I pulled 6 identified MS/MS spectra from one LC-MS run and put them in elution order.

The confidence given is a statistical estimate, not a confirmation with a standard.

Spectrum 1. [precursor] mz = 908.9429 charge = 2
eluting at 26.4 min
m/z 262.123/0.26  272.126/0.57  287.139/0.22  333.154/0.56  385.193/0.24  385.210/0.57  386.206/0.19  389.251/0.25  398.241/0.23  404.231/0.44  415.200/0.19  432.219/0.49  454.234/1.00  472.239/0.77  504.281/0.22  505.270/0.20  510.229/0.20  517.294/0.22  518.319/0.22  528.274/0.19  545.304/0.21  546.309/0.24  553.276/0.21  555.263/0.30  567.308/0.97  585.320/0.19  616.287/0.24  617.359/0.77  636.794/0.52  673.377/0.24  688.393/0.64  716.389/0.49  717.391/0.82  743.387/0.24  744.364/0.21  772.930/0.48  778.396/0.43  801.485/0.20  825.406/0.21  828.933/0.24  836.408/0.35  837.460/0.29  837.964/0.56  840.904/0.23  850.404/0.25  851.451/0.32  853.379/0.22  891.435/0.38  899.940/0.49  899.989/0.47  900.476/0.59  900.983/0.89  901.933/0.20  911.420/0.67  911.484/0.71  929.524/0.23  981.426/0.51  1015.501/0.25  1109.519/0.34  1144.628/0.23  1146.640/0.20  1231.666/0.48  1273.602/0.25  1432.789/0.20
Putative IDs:
* FNAVIYKEENVYGDR [0.99]
Theoretical neutral mass: 1815.8792 Da | Matched intensity: 18% | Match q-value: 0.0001
Peaks accounted for: 510.229 y4, 981.426 y8, 1109.519 y9 +K, 555.263 y9^2, 636.794 y10^2 +Y, 778.396 y13^2 +AVI, 333.154 b3 +FNA, 432.219 b4 +V, 545.304 b5 +I, 415.200 b4-NH3, 528.274 b5-NH3, 899.940 parent-H2O^2

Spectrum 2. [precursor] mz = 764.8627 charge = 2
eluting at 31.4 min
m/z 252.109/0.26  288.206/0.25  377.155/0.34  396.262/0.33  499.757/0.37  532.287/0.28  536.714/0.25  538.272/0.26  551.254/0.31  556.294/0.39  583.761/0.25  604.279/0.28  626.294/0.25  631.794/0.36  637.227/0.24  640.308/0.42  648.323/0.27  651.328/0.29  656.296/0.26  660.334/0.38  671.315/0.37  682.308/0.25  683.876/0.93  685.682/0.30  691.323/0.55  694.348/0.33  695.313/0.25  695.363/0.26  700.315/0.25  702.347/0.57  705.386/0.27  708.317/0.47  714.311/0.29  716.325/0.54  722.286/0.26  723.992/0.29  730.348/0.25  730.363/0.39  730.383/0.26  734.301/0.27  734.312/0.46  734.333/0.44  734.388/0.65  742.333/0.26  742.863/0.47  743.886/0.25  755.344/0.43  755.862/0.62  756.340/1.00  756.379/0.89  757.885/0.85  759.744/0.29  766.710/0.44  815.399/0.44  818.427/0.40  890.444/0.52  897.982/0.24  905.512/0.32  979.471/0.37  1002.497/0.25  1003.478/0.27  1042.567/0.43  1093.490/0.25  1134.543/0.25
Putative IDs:
* HNLADYYSNLYR [0.90]
Theoretical neutral mass: 1527.7106 Da | Matched intensity: 11% | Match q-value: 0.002
Peaks accounted for: 815.399 y6, 1093.490 y8 +DY, 252.109 b2 +HN, 551.254 b5 +LAD, 714.311 b6 +Y, 756.340 parent-NH3^2

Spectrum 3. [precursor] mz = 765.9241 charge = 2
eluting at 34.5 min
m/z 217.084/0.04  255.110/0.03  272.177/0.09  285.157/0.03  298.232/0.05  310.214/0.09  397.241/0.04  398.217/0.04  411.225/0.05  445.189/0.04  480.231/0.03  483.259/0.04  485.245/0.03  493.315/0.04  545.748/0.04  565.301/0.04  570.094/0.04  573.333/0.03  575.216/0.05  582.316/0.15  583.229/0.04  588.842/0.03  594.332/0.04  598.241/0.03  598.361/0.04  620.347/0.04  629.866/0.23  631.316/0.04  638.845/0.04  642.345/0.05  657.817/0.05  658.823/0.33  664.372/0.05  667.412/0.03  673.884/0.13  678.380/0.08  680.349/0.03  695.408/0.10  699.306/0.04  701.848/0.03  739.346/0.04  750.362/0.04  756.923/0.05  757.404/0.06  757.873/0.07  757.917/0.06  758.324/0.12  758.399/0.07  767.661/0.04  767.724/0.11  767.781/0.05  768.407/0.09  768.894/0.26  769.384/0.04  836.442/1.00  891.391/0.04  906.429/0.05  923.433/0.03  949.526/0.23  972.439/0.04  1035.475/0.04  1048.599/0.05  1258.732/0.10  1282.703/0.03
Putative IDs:
* NASPIVLPPLMHNK [0.90]
Theoretical neutral mass: 1529.8388 Da | Matched intensity: 47% | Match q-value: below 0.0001
Peaks accounted for: 398.217 y3 +HNK, 642.345 y5 +LM, 836.442 y7 +PP, 949.526 y8 +L, 1048.599 y9 +V, 1258.732 y11 +PI, 629.866 y11^2, 483.259 b5, 582.316 b6 +V, 695.408 b7 +L, 664.372 y12-H2O^2, 255.110 b3-H2O, 565.301 b6-NH3, 678.380 b7-NH3, 667.412 a7, 756.923 parent-H2O^2, 757.404 parent-NH3^2, 310.214 internal-PIV

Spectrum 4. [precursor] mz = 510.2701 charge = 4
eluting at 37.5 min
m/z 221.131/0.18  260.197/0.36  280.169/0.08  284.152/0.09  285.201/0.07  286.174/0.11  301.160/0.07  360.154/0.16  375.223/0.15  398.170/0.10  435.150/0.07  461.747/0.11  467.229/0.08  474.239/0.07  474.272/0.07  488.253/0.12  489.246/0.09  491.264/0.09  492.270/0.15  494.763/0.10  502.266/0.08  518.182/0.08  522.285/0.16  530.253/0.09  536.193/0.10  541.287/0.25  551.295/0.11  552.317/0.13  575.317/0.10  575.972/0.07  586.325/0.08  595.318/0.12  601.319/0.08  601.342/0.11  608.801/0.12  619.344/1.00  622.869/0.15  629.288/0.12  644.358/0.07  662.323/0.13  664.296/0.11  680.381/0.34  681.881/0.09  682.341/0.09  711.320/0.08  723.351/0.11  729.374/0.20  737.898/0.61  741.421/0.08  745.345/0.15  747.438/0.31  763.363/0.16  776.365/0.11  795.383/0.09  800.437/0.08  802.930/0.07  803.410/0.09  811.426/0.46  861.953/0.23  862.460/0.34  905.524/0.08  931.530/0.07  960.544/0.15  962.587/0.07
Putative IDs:
* MALTFDDGKVNVKPFDIK [0.99]
Theoretical neutral mass: 2037.0605 Da | Matched intensity: 56% | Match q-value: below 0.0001
Peaks accounted for: 260.197 y2 +IK, 375.223 y3 +D, 522.285 y4 +F, 619.344 y5 +P, 747.438 y6 +K, 960.544 y8 +NV, 622.869 y11^2 +GKV, 680.381 y12^2 +D, 737.898 y13^2 +D, 492.270 y13^3, 811.426 y14^2 +F, 541.287 y14^3, 861.953 y15^2 +T, 601.342 y5-H2O, 729.374 y13-NH3^2, 802.930 y14-NH3^2, 286.174 internal-ALT, 360.154 internal-PFD, 435.150 internal-FDDG, 862.460 y15^2 iso1

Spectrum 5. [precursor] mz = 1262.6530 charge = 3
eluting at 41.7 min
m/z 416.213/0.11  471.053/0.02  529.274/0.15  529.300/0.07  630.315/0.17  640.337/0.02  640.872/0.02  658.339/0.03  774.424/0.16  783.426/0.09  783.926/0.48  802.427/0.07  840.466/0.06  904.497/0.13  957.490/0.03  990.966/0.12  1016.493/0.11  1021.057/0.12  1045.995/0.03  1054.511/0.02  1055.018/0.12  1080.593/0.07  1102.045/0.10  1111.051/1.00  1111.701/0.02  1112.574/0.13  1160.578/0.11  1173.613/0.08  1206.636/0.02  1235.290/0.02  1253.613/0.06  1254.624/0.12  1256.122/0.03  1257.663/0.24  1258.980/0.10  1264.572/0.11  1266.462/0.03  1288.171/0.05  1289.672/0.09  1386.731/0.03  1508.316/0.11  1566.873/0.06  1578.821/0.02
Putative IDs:
* SQSLIEDEIPVKENYAYQIPTSPLIVEVTPQER [0.90]
Theoretical neutral mass: 3784.9411 Da | Matched intensity: 47% | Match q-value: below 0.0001
Peaks accounted for: 529.274 y4, 630.315 y5 +T, 957.490 y8 +VEV, 640.872 y11^2 +PLI, 783.426 y14^2 +PTS, 1021.057 y18^2, 1288.171 y22^2, 416.213 b4, 529.300 b5 +I, 658.339 b6 +E, 1054.511 b18^2, 1111.051 b19^2 +I, 1253.613 b22^2 +PTS, 1578.821 b28^2, 774.424 y14-H2O^2, 640.337 b6-H2O, 1045.995 b18-NH3^2, 1102.045 b19-H2O^2

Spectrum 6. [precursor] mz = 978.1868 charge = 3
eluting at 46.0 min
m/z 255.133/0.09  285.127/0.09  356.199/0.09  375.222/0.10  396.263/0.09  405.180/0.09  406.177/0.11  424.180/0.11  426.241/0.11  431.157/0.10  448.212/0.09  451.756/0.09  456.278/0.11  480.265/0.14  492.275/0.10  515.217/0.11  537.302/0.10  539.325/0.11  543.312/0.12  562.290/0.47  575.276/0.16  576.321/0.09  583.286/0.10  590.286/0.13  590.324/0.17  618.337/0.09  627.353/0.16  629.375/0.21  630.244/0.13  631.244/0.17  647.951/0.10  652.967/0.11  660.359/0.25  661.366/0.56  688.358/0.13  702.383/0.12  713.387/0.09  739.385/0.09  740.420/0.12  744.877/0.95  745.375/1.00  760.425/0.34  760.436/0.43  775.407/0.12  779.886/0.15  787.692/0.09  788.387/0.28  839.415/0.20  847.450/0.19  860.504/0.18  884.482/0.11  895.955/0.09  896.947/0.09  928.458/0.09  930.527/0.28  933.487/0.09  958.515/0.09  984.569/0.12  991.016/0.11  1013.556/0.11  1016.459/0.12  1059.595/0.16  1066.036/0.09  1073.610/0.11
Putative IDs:
* VAFAADILSLAALTSPGEM[Oxidation]GAAVVVGTTQR [0.90]
Theoretical neutral mass: 2931.5376 Da | Matched intensity: 42% | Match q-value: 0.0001
Peaks accounted for: 562.290 y5, 661.366 y6 +V, 760.436 y7 +V, 930.527 y9 +AV, 744.877 y15^2, 788.387 y16^2 +S, 575.276 b6, 688.358 b7 +I, 492.275 y10-H2O^2, 779.886 y16-NH3^2, 431.157 internal-PGEM[Oxidation], 745.375 y15^2 iso1

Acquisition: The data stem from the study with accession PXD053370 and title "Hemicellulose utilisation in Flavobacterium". Sampled organism(s): Flavobacterium sp. F52. Recorded for this sample: strain: DSM2064 (UW101); material: whole cells; medium: minimal A medium with glucose. Enzyme used for proteolysis: trypsin. The instrument used was Orbitrap Fusion.